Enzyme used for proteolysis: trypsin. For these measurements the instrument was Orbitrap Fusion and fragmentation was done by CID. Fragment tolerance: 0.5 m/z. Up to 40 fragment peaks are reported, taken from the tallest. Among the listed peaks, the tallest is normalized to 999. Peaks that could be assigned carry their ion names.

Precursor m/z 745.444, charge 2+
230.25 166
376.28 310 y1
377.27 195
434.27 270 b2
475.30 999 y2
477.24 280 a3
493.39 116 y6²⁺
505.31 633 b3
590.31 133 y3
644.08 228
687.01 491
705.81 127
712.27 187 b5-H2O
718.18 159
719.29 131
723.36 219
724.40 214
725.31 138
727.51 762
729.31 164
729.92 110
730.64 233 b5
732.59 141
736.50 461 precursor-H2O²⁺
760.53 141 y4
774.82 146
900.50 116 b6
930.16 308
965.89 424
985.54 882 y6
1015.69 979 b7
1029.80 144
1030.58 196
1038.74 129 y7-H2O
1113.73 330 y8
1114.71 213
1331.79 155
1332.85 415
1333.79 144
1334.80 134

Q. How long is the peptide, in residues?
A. Number of residues: 9.

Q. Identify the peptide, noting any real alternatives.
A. (+229.16)-FGAPQK(+42.01)DVK(+229.16) [near certain]